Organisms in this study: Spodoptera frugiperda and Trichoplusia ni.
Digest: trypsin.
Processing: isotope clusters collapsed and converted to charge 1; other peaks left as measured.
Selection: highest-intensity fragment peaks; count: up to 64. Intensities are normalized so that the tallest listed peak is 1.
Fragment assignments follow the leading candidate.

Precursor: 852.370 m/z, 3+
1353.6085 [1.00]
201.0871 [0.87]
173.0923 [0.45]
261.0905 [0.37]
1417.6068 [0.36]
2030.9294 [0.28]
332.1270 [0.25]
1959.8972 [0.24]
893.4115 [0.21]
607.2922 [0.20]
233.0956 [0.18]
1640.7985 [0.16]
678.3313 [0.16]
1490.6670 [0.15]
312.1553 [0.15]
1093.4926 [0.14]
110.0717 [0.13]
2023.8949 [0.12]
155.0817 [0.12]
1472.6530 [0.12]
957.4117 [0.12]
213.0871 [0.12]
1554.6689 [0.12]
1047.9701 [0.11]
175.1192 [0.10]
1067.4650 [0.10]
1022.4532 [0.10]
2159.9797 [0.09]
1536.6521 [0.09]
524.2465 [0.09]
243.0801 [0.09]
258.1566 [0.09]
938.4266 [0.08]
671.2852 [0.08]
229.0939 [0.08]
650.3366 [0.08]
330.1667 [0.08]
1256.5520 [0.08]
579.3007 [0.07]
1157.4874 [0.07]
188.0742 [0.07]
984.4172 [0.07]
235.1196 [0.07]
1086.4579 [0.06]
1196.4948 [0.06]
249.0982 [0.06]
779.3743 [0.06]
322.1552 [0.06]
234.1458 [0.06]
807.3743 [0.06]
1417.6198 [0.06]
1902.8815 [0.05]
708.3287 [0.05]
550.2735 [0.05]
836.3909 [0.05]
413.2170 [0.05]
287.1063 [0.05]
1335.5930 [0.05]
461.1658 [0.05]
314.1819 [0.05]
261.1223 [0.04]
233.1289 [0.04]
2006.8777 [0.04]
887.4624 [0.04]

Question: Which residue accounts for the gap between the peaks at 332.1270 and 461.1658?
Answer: The difference is 129.0388, which corresponds to glutamate (E), residue mass 129.0426.

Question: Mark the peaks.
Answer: imm H 110.0717; a2 173.0923; y1 175.1192; b2 201.0871; internal GGN 229.0939; y2-CH4SO 258.1566; y2 322.1552; b3 332.1270; internal GNIQ 413.2170; b4 461.1658; y5 671.2852; y6-CH4SO 708.3287; y7-CH4SO 779.3743; y8-CH4SO 836.3909; y9-CH4SO 893.4115; y9 957.4117; b10-NH3 984.4172; y10-CH4SO 1022.4532; y20(2+) 1047.9701; y10 1086.4579; y11-CH4SO 1093.4926; y11 1157.4874; y12-CH4SO 1256.5520; y13-CH4SO 1353.6085; y13 1417.6068; y14-CH4SO 1490.6670; y14-H2O 1536.6521; y14 1554.6689; y18-CH4SO 1902.8815; y19-CH4SO 1959.8972; y19-NH3 2006.8777; y19 2023.8949; y20-CH4SO 2030.9294; y21-CH4SO 2159.9797

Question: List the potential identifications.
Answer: AEMEAGGNIQHPYAEGGATGYEM(+15.99)R - 99%